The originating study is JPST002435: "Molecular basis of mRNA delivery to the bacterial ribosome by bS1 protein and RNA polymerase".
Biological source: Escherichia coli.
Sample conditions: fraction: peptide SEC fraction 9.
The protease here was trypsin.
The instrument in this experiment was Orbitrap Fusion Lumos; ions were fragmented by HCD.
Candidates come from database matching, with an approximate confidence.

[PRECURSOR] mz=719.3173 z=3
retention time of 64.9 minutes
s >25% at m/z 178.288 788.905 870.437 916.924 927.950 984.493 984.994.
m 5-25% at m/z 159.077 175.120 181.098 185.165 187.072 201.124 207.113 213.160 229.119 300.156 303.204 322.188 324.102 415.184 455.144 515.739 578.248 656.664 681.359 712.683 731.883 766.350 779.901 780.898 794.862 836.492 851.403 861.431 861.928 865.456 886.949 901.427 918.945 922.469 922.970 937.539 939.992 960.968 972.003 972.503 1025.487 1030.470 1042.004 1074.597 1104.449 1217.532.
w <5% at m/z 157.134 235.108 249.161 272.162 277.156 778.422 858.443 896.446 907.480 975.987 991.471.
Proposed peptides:
1) YC[Carbamidomethyl]MIGGASVIN[Deamidated]GHMEIC[Carbamidomethyl]DK, medium, 80%
Matched peaks: {"324.102": "b2", "455.144": "b3", "766.350": "y14(2+)", "794.862": "y15(2+)", "851.403": "y16(2+)", "916.924": "y17(2+)", "1104.449": "y9", "1217.532": "y10"}